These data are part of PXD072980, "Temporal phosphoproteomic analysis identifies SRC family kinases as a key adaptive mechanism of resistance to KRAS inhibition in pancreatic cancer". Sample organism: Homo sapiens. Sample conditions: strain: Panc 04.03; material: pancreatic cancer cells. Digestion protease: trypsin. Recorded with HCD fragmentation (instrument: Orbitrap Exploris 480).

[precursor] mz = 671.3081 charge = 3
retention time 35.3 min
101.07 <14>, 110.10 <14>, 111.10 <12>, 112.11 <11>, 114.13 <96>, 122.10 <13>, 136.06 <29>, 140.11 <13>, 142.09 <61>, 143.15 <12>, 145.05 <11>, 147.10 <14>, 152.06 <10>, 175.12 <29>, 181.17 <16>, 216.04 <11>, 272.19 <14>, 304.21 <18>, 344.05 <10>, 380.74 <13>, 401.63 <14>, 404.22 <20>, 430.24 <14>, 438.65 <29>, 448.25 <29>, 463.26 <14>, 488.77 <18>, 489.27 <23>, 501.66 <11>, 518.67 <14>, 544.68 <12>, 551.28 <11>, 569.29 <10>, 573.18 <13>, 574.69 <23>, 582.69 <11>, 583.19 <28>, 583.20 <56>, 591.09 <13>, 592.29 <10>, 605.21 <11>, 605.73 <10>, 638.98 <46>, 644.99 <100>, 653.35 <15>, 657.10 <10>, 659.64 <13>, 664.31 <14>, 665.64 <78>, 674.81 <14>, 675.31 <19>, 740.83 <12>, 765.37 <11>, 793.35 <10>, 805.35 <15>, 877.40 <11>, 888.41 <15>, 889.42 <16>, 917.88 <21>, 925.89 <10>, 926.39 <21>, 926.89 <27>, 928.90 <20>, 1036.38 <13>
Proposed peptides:
1. [+304.2071]-RVAETDY[+79.9663]EMETQR - confident, 99%
Formula: C74[13C]7H132N21[15N]2O32PS | Precursor mass error: -0.9 ppm | Backbone bonds with an ion: 6 of 12 | Order not shown by the fragments: R1-E4, T5-D6, M9-E10, T11-Q12
Peak labels: 175.12 (y1) | 404.22 (y3) | 664.31 (y5) | 793.35 (y6) | 1036.38 (y7) | 380.74 (b4++) | 488.77 (b6++) | 674.81 (b8++) | 272.19 (b2-NH3++) | 665.64 (p-NH3+++) | 101.07 (immonium Q) | 216.04 (immonium Y(ph)) | 675.31 (b8++ 13C)